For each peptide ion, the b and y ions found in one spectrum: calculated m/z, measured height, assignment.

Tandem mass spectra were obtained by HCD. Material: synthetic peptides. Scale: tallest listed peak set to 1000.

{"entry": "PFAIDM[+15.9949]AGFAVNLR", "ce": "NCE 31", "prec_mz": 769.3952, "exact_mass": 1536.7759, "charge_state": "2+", "mz": [175.119,245.128,288.203,316.166,402.246,429.250,497.761,501.314,544.277,572.352,611.816,647.335,691.312,719.420,720.869,762.349,776.441,847.478,966.439,994.514,1109.541,1136.544,1222.625,1293.662,1440.730], "I": [140,650,50,1000,170,130,10,90,170,160,10,20,20,110,30,30,430,310,10,200,320,20,130,170,30], "ion": ["y1","b2","y2","b3","y3","b4","y9++","y4","b5","y5","y11++","y12++","b6","y6","y13++","b7","y7","y8","b9","y9","y10","b11","y11","y12","y13"]}

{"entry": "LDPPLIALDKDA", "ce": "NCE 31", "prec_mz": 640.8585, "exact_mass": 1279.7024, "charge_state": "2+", "mz": [205.082,229.118,333.177,448.204,478.277,526.803,632.325,649.392,720.429,745.409,858.493,955.546,1052.599], "I": [30,40,20,20,50,1000,40,10,50,30,20,70,70], "ion": ["y2","b2","y3","y4","y9++","y10++","y6","b6","b7","y7","y8","y9","y10"]}

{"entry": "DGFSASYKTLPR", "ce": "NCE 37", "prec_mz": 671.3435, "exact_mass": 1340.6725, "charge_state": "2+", "mz": [173.056,175.119,272.172,320.124,385.256,389.235,407.156,432.751,468.269,478.193,486.303,511.785,585.319,613.830,614.398,777.462,864.494,935.531,957.431,1022.563,1169.631], "I": [150,130,450,290,210,40,120,130,150,30,650,280,90,90,530,500,1000,610,40,860,50], "ion": ["b2","y1","y2","b3","y3","y6++","b4","y7++","y8++","b5","y4","y9++","y10++","y11++","y5","y6","y7","y8","b9","y9","y10"]}

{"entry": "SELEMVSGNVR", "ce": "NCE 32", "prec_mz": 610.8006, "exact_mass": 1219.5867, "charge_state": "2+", "mz": [175.119,217.082,274.187,330.166,381.700,388.230,445.252,459.209,532.284,590.249,631.352,689.317,762.393,891.435,1004.519], "I": [180,970,40,310,10,20,290,210,1000,50,780,10,920,650,310], "ion": ["y1","b2","y2","b3","y7++","y3","y4","b4","y5","b5","y6","b6","y7","y8","y9"]}

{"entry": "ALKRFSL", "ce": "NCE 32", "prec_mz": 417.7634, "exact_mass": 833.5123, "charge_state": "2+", "mz": [132.102,185.128,219.134,235.166,325.703,352.216,382.245,469.325,522.303,616.393,650.398,703.425,763.482], "I": [70,70,50,10,150,20,250,50,190,20,1000,30,140], "ion": ["y1","b2","y2","b4++","y5++","b6++","y6++","b4","y4","b5","y5","b6","y6"]}

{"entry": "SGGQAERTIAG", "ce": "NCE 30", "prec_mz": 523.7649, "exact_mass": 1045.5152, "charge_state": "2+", "mz": [145.061,147.076,202.082,260.160,330.141,394.188,450.730,486.249,517.309,646.352,686.322,717.389,787.369,900.453], "I": [170,1000,60,60,70,320,500,100,220,470,110,390,490,770], "ion": ["b2","y2","b3","y3","b4","b8++","b9++","b10++","y5","y6","b7","y7","b8","b9"]}

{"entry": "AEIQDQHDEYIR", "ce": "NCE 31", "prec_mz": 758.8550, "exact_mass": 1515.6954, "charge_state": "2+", "mz": [175.119,201.087,451.266,580.309,602.273,658.815,695.336,832.395,960.453,1075.480,1203.539], "I": [542,792,208,417,250,625,542,708,375,1000,375], "ion": ["y1","b2","y3","y4","y9++","y10++","y5","y6","y7","y8","y9"]}

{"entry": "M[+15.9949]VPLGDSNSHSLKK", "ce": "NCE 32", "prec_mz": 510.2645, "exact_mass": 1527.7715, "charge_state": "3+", "mz": [147.113,247.111,275.208,388.292,450.749,475.324,508.262,536.773,593.315,612.383,641.841,691.375,699.415,813.458,900.490,1015.517,1072.538,1185.622], "I": [90,220,70,20,60,70,20,220,240,40,1000,20,50,30,110,40,380,120], "ion": ["y1","b2","y2","y3","y8++","y4","y9++","y10++","y11++","y5","y12++","y13++","y6","y7","y8","y9","y10","y11"]}

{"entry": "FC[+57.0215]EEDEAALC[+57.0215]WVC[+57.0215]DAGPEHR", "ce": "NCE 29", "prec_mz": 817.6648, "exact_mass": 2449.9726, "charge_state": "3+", "mz": [175.119,308.106,312.178,333.670,437.149,471.198,538.273,566.192,595.295,613.772,666.332,693.788,750.330,781.359,785.848,821.367,885.888,941.389,943.401,952.335,1007.923,1040.458,1065.419,1072.444,1152.459,1226.537,1386.568,1499.652], "I": [260,530,170,40,120,30,160,40,390,120,540,200,170,300,250,230,140,1000,310,120,240,580,40,520,60,390,410,70], "ion": ["y1","b2","y2","y6++","b3","y8++","y4","b4","y5","y10++","y6","y11++","y12++","y7","y13++","y14++","y15++","y8","y16++","b8","y17++","y9","b9","y18++","y19++","y10","y11","y12"]}

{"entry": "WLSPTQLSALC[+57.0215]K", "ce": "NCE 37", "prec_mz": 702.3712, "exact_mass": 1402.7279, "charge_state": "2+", "mz": [147.113,300.171,307.143,387.203,420.228,491.265,509.273,552.790,578.297,585.303,691.381,713.362,819.439,920.487,1017.540,1104.572,1217.656], "I": [160,650,1000,340,380,410,270,20,800,10,440,10,170,230,380,410,50], "ion": ["y1","b2","y2","b3","y3","y4","y9++","y10++","y5","b5","y6","b6","y7","y8","y9","y10","y11"]}

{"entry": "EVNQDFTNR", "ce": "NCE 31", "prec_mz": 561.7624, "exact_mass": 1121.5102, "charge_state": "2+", "mz": [175.119,229.118,289.162,343.161,390.210,390.685,447.707,537.278,652.305,780.363,894.406], "I": [130,220,240,80,540,100,130,680,1000,390,960], "ion": ["y1","b2","y2","b3","y3","y6++","y7++","y4","y5","y6","y7"]}

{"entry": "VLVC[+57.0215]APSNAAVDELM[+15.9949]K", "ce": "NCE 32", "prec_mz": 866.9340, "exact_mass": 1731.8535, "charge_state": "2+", "mz": [147.113,213.160,294.148,312.228,407.232,536.275,543.296,595.790,631.308,651.302,711.324,750.370,821.407,892.444,912.461,1006.487,1093.519,1190.572,1197.593,1261.609,1421.640,1520.708], "I": [30,1000,100,200,80,140,70,240,60,250,20,120,160,100,10,70,90,890,160,210,140,30], "ion": ["y1","b2","y2","b3","y3","y4","b5","y11++","y12++","y5","y13++","y6","y7","y8","b9","y9","y10","y11","b12","y12","y13","y14"]}

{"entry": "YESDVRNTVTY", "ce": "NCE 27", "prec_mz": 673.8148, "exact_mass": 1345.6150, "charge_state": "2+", "mz": [182.081,283.129,293.113,380.145,382.197,483.220,495.172,532.754,583.278,750.342,753.389,852.457,864.385,965.432,967.484,1054.516,1064.501,1165.548,1183.559], "I": [410,970,510,30,20,190,40,60,120,50,100,220,60,280,90,780,1000,230,120], "ion": ["y1","y2","b2","b3","y3","b8++","b4","b9++","b10++","b6","y6","y7","b7","b8","y8","y9","b9","b10","y10"]}

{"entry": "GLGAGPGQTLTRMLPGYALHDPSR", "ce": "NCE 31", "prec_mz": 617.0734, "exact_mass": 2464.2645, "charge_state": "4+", "mz": [171.113,175.119,228.134,299.171,306.148,359.204,362.690,398.209,474.231,479.741,510.267,555.307,556.778,609.989,611.290,613.320,671.683,677.369,678.840,704.034,723.041,724.374,739.373,746.720,765.727,795.411,803.422,807.414,863.956,914.480,978.510,1007.020,1015.496,1055.547,1112.548], "I": [428,242,593,110,220,1000,88,66,187,55,44,88,637,121,637,220,209,44,44,736,670,264,66,77,286,253,88,143,66,275,110,154,110,165,539], "ion": ["b2","y1","b3","b4","y5++","y3","y6++","y7++","y4","y8++","b7","b12++","y10++","y16+++","y5","y11++","y18+++","b14++","y12++","y19+++","y20+++","y6","b9","y21+++","y22+++","y7","y23+++","y14++","y15++","y16++","y17++","y18++","y9","y19++","y10"]}